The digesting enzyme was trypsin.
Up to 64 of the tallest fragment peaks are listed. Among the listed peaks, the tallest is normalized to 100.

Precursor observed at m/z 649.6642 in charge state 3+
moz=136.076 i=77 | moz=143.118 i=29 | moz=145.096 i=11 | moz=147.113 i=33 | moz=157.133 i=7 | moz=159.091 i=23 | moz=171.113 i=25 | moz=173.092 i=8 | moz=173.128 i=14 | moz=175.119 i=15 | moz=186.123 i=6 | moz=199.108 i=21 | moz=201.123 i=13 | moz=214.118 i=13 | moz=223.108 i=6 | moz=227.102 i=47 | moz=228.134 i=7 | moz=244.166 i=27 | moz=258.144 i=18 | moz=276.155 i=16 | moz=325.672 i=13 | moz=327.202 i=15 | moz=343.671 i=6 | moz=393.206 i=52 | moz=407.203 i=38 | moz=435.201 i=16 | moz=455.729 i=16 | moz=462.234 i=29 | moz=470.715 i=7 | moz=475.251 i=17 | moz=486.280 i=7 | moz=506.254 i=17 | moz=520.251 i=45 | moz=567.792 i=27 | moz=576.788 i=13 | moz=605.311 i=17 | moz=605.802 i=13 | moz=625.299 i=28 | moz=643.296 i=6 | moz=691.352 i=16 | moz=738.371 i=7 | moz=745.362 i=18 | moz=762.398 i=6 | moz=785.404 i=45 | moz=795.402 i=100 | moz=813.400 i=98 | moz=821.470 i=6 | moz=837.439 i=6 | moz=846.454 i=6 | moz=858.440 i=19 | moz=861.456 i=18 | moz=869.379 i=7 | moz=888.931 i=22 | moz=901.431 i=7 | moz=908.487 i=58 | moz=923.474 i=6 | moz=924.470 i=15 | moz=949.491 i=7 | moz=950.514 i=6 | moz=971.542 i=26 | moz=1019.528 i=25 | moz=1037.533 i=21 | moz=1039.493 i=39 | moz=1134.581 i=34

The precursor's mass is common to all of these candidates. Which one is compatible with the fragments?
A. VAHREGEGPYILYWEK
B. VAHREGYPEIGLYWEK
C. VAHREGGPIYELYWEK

B fits best. Count the b and y ions that match: 10 for A, 21 for B and 10 for C.

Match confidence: confident, 99%
Identified fragments: 136.076 Y immonium | 143.118 a2 | 147.113 y1 | 159.091 W immonium | 171.113 b2 | 199.108 int. PE-CO | 223.108 y3-NH3++ | 227.102 int. PE | 258.144 y2-H2O | 276.155 y2 | 325.672 b6++ | 407.203 b7++ | 455.729 b8++ | 462.234 y3 | 520.251 b9++ | 567.792 y9++ | 576.788 b10++ | 605.311 b11++ | 625.299 y4 | 738.371 y5 | 785.404 a7 | 795.402 y6 | 813.400 b7 | 888.931 y14++ | 908.487 y7 | 924.470 y15++ | 1019.528 y8-H2O | 1037.533 y8 | 1039.493 b9 | 1134.581 y9